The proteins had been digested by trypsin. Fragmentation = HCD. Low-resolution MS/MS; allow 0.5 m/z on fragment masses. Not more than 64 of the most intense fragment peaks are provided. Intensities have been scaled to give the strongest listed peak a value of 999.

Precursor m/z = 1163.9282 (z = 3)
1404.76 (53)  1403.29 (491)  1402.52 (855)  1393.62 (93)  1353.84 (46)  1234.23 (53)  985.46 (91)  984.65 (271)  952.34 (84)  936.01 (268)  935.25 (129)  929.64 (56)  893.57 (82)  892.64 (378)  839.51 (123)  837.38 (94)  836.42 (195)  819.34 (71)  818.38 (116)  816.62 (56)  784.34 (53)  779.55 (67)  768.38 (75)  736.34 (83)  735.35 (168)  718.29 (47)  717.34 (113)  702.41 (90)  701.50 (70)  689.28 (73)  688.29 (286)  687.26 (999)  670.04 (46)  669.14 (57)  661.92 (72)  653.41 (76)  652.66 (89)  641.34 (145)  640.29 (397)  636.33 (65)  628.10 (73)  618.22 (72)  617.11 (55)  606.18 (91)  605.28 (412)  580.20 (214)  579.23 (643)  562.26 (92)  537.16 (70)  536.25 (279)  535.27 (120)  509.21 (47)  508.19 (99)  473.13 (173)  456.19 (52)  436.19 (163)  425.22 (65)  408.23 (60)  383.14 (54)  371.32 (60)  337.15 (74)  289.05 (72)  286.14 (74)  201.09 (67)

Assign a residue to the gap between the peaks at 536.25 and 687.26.
The residue matching the gap of 151.01 is cysteine (C) with trioxidation, residue mass 150.99.

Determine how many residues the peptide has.
Residue count: 34.

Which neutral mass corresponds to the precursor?
It comes to 3488.763 Da, via (m/z − 1.00728) × 3.

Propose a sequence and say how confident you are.
VDALHC[Trioxidation]PPAAVVTVTPSPEGVFSSLQAKPSPSPR [fairly confident]

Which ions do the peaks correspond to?
- 286.14: b3
- 456.19: y4
- 508.19: a5
- 536.25: b5
- 537.16: b5 isotope
- 562.26: b11 2+
- 628.10: y12 2+
- 640.29: y6
- 641.34: y6 isotope
- 661.92: b13 2+
- 669.14: b6-H2O
- 687.26: b6
- 688.29: b6 isotope
- 701.50: y13 2+
- 768.38: y7
- 779.55: y15 2+
- 784.34: b7
- 839.51: y8
- 892.64: y17 2+
- 936.01: y18 2+
- 952.34: b9
- 984.65: y19 2+
- 1234.23: y24 2+
- 1353.84: y27 2+
- 1402.52: y28 2+

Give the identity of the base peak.
The m/z 687.26 peak is b6, meaning the first 6 residues (VDALHC), charge 1+.

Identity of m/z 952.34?
m/z 952.34, ion b9, the first 9 residues (VDALHCPPA), charge 1+.

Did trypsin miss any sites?
Missed sites: 0.

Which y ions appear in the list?
y4, y6, y7, y8, y12, y13, y15, y17, y18, y19, y24, y27 and y28.